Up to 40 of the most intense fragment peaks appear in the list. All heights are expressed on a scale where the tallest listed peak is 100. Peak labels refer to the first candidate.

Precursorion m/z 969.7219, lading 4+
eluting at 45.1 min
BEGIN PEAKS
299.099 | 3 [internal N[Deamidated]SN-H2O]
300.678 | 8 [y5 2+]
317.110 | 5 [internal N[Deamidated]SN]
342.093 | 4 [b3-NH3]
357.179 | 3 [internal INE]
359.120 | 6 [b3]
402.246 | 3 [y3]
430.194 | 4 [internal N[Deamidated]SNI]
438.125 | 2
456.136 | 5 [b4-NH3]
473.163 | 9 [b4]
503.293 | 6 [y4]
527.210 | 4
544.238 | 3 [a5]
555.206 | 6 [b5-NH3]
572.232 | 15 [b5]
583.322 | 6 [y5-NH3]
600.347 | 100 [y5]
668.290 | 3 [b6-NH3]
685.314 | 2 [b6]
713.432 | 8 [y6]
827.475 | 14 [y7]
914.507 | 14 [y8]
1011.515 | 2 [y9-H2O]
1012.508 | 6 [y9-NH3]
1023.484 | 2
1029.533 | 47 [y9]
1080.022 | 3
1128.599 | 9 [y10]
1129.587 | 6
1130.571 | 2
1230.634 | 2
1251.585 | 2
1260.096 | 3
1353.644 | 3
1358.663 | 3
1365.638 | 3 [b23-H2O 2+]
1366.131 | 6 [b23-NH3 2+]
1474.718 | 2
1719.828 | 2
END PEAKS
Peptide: DNENVINEFSSELEKHQLYIDETVN[Deamidated]SNIPTNLR - 90%
PTMs: deamidation on N25
Theoretical neutral mass: 3874.8497 Da
Bonds covered: 12 of 32
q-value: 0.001
Observed mass: 3874.858 Da
Stretches of unproven order: D1-E3, N7-T23, N31-R33

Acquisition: The biological material was derived from Sus scrofa domesticus. Sample details: material: decellularized heart extracellular matrix hydrogel. The peptides come from proteins digested with trypsin. The fragmentation method was HCD, and the measurements were made on Q Exactive HF.